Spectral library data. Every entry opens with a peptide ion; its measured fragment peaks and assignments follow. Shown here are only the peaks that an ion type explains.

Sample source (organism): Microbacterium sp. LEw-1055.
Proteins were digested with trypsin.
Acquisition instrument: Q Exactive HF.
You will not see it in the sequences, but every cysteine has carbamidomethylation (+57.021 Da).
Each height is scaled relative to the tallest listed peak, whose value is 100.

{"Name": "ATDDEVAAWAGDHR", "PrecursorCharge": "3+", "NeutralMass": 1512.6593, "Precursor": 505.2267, "msms": [[145.097, 44, "a2"], [155.081, 13, "b2-H2O"], [159.091, 67, "Imm-W"], [173.091, 12, "b2"], [175.118, 48, "y1"], [312.177, 100, "y2"], [360.103, 18, "DDE internal"], [555.263, 38, "y5"], [741.347, 12, "y6"], [812.376, 14, "y7"]]}
Match probability: 0.99

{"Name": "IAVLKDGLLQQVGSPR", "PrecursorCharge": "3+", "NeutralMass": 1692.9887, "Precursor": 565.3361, "msms": [[157.133, 74, "a2"], [175.120, 16, "y1"], [185.129, 81, "b2"], [255.145, 47, "y2-NH3"], [272.171, 12, "y2"], [284.198, 39, "b3"], [286.140, 17, "DGL internal"], [398.214, 12, "y4-H2O"], [416.226, 100, "y4"], [515.294, 62, "y5"], [643.354, 51, "y6"], [771.408, 17, "y7"]]}
Match probability: 0.99